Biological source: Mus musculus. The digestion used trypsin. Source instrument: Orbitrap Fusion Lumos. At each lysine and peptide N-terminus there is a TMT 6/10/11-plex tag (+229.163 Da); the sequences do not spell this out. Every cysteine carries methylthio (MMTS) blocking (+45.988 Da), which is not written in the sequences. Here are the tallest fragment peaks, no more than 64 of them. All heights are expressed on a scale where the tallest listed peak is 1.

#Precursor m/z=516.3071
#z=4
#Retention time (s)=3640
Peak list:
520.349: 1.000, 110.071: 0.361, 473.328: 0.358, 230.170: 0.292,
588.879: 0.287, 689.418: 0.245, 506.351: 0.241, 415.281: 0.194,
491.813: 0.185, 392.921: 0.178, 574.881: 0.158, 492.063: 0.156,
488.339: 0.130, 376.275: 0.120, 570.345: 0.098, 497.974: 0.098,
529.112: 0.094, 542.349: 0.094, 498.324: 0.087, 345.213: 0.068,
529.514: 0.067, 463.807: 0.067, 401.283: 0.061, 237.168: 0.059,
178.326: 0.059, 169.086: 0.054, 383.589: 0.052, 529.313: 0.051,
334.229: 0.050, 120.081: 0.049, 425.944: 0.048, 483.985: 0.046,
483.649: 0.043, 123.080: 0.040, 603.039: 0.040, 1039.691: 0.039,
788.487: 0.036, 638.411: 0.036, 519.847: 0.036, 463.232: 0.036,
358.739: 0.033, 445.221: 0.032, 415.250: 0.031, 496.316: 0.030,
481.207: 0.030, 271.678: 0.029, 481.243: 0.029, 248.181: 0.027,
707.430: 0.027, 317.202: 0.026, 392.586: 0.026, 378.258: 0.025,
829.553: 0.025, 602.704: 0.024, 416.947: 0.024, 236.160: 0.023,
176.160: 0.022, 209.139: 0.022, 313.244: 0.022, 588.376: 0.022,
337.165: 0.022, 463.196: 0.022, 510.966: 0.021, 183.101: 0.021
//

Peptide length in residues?
It contains 11 residues.

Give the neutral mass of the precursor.
Applying (m/z − 1.00728) × 4 yields 2061.199 Da.

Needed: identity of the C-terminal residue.
K, lysine.

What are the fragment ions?
y1 +K 376.275; y2 +P 473.328; y2(2+) 237.168; b2(2+) +EK 358.739; b3 +I 829.553; b3(2+) 415.281; b4(2+) +P 463.807; b5 +L 1039.691; b5(2+) 520.349; b6(2+) +H 588.879; b6(3+) 392.921; b7(2+) +V 638.411; b7(3+) 425.944; y3-H3PO4 542.349; y3-H3PO4(2+) 271.678; y4-H3PO4 689.418; y4-H3PO4(2+) 345.213; y5-H3PO4 788.487; precursor-H3PO4(4+) 491.813; imm(H) 110.071; imm(F) 120.081; cleaved tag 230.170; precursor-H3PO4(4+) isotope 492.063

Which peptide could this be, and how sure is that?
EKIPLHVFS[Phospho]PK (prob. 0.99)

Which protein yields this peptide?
Isoform 2 of PDZ and LIM domain protein 5 (Pdlim5, Q8CI51-2), residues 308 to 318 (other genes whose proteins hold it: 2).